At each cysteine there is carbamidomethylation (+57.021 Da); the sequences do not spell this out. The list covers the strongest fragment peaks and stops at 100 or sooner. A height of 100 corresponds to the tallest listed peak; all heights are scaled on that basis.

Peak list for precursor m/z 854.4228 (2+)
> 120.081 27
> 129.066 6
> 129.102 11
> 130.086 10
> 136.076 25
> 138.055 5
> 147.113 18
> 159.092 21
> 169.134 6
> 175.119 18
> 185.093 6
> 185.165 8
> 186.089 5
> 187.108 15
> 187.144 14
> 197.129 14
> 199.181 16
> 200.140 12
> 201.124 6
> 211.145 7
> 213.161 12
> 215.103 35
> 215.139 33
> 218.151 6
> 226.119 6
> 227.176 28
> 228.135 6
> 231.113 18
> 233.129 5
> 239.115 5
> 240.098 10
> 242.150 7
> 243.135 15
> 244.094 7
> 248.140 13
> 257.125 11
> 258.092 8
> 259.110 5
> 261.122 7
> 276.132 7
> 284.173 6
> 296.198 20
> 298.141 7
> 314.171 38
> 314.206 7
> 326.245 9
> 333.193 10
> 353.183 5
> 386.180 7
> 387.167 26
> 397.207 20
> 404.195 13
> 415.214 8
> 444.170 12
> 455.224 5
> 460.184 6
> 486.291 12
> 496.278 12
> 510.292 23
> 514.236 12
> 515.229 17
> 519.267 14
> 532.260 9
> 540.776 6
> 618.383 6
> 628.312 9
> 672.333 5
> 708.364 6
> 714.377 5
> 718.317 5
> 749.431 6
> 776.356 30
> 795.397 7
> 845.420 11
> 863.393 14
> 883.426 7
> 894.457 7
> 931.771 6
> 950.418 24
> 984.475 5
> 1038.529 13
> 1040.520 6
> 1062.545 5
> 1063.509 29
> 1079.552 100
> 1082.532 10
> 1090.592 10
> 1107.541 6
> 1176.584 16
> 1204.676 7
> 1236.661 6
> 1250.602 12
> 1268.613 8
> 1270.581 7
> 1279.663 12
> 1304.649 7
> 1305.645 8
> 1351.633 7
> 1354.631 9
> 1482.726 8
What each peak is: y1+ (147.113) | y2+ (333.193) | y3+ (519.267) | y5+ (776.356) | y6+ (863.393) | y7+ (950.418) | y8+ (1063.509) | y9+ (1176.584) | y10+ (1304.649) | b2+ (276.132) | b3+ (404.195) | b4+ (532.260) | y1-H2O+ (129.102) | y1-NH3+ (130.086) | b2-NH3+ (259.110) | b3-H2O+ (386.180) | b3-NH3+ (387.167) | b4-H2O+ (514.236) | b4-NH3+ (515.229) | b5-NH3+ (628.312) | a2+ (248.140) | prec-H2O++ (845.420) | LLS-H2O internal (296.198) | LLS internal (314.206) | PCW internal (444.170) | immonium F (120.081) | immonium W (159.092) | y10+ isotope (1305.645)
Likeliest peptide: QFQQLLSSPCWWK (0.99)
Mods: only the fixed ones
Calculated mass: 1706.8239 Da
Matched intensity: 33%
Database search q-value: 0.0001
Precursor neutral mass: 1706.831 Da
Stretches of unproven order: Q1-F2, P9-C10

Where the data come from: Digestion enzyme: trypsin. The technique used to fragment the peptides was HCD.